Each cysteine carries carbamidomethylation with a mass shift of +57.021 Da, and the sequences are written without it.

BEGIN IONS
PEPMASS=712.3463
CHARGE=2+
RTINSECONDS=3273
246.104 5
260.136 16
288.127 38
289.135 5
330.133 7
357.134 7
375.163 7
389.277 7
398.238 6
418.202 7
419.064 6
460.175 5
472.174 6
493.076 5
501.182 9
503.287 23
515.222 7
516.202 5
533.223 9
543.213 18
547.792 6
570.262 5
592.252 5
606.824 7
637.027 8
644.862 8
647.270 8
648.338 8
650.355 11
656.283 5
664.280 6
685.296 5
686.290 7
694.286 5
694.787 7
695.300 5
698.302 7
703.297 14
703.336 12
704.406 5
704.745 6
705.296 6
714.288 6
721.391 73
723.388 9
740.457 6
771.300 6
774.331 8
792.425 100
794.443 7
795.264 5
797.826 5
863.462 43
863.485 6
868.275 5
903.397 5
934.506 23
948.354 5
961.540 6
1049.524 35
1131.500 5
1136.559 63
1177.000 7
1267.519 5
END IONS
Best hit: TWSDAAAAFAGLSR [99%]
Theoretical neutral mass: 1422.6892 Da; Intensity explained: 63%; Bonds covered: 8 of 13; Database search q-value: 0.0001; Precursor neutral mass: 1422.678 Da; Termini: one end was not made by the enzyme; Stretches of unproven order: T1-W2, A10-R14
Matched peaks:
503.287	y5
650.355	y6
721.391	y7
792.425	y8
863.462	y9
934.506	y10
1049.524	y11
1136.559	y12
288.127	b2
375.163	b3
703.297	b7
774.331	b8
472.174	b4-H2O
543.213	b5-H2O
903.397	b9-H2O
260.136	a2
703.336	parent-H2O++
460.175	internal-WSDA

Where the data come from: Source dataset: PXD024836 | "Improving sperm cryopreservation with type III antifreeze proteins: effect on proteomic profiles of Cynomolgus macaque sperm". The study asks how antifreeze protein III (AFP III) protects cynomolgus macaque sperm during cryopreservation. Sperm proteomes of three groups were compared: fresh sperm, sperm frozen-thawed without AFP III, and sperm frozen-thawed with 0.1 µg/ml AFP III. Recorded for this sample: organism: Macaca fascicularis; material: sperm. Digestion: trypsin. For these measurements the instrument was timsTOF Pro.